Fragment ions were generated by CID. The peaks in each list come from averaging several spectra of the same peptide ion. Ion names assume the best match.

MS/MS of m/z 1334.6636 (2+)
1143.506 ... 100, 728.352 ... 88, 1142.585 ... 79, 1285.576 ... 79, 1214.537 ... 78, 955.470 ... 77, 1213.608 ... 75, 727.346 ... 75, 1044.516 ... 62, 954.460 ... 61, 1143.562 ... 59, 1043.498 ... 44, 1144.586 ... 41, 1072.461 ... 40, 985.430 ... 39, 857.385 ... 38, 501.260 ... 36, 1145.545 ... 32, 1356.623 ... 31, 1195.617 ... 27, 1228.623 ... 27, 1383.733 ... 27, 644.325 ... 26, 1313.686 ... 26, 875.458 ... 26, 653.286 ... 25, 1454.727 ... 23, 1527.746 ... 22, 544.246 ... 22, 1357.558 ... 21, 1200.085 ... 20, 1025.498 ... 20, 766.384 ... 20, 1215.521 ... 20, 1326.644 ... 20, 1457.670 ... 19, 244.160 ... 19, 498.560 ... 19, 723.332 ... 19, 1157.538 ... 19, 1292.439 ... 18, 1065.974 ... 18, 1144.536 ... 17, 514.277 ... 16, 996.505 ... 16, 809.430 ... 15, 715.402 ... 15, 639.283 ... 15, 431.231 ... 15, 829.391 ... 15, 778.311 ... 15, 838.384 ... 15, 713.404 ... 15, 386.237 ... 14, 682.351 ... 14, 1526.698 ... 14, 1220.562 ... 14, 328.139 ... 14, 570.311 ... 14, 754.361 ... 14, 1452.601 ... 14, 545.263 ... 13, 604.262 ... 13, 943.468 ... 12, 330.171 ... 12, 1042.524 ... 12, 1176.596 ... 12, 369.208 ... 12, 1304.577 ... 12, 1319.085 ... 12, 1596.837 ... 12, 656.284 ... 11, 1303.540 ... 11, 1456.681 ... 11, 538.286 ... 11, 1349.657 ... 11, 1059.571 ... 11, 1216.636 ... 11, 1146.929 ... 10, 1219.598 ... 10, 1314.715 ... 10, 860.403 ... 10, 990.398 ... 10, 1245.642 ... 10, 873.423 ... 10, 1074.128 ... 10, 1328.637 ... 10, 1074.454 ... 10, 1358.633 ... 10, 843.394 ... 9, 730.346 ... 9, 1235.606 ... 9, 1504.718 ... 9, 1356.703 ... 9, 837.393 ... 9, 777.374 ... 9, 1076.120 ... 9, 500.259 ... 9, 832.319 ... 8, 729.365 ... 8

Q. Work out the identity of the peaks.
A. 244.160 [y2], 330.171 [b3], 501.260 [y5], 514.277 [b5], 727.346 [y7], 728.352 [y15 2+], 754.361 [b7-H2O], 838.384 [y8-H2O], 873.423 [b8], 954.460 [b9-H2O], 985.430 [y9], 1025.498 [b10-H2O], 1043.498 [b10], 1072.461 [y10], 1142.585 [b11], 1143.506 [y11], 1195.617 [b12-H2O], 1213.608 [b12], 1214.537 [y12], 1215.521 [y12 isotope], 1285.576 [y13], 1356.623 [y14], 1383.733 [b14], 1454.727 [b15], 1526.698 [y16], 1596.837 [b17]

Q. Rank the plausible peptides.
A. TVEAIEETVAVAVAAAASEEPEAGEPK
Certainty: 0.99

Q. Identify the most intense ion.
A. At m/z 1143.506: y11, corresponding to the last 11 residues (ASEEPEAGEPK), charge 1+.

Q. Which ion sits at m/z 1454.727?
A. m/z 1454.727 represents b15, namely the first 15 residues (TVEAIEETVAVAVAA), charge 1+.

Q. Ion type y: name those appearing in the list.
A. y2, y5, y7, y9, y10, y11, y12, y13, y14, y15 and y16.

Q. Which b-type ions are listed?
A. b3, b5, b8, b10, b11, b12, b14, b15 and b17.